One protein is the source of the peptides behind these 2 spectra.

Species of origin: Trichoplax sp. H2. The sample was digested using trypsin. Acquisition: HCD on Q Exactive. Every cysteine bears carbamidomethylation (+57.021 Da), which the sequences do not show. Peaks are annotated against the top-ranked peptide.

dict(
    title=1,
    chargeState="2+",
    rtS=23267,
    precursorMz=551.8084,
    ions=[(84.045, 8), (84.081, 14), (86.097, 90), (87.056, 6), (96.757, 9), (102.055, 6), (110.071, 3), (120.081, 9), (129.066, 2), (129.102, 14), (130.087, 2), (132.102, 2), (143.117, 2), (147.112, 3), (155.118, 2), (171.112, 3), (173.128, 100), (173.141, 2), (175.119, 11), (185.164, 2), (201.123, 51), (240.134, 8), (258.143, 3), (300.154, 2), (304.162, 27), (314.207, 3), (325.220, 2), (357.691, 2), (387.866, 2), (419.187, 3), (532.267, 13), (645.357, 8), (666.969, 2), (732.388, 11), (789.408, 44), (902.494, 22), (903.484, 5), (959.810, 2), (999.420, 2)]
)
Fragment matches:
m/z 175.119: y1+
m/z 304.162: y2+
m/z 419.187: y3+
m/z 532.267: y4+
m/z 645.357: y5+
m/z 732.388: y6+
m/z 789.408: y7+
m/z 902.494: y8+
m/z 201.123: b2+
m/z 314.207: b3+
m/z 357.691: y6-H2O++
m/z 173.128: a2+
m/z 143.117: int. LG-CO
m/z 171.112: int. LG
m/z 240.134: int. LGS-H2O
m/z 258.143: int. LGS
m/z 84.045: immonium E-H2O
m/z 86.097: immonium L/I
m/z 102.055: immonium E
First choice: SLLGSILDER
ID confidence: very strong

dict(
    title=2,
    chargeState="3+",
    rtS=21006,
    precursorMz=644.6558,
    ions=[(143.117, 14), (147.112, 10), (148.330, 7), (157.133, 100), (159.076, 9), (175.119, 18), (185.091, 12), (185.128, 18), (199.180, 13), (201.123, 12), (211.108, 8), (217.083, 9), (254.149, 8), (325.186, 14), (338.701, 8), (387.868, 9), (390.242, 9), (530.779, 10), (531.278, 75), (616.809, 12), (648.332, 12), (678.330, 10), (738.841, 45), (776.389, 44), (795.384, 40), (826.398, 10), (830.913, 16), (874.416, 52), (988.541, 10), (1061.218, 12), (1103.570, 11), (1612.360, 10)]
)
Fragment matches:
m/z 175.119: y1+
m/z 390.242: y3+
m/z 648.332: y5+
m/z 776.389: y6+
m/z 988.541: y8+
m/z 1103.570: y9+
m/z 616.809: y10++
m/z 738.841: y12++
m/z 795.384: y13++
m/z 830.913: y14++
m/z 874.416: y15++
m/z 185.128: b2+
m/z 254.149: b3-H2O+
m/z 325.186: b4-H2O+
m/z 157.133: a2+
m/z 159.076: int. SA
m/z 201.123: int. LS
First choice: ALSALDEEDLVQEEKSR
ID confidence: very strong

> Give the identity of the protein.
U5 small nuclear ribonucleoprotein 200 kDa helicase (TRIADDRAFT_51100, B3SBW2, Trichoplax adhaerens).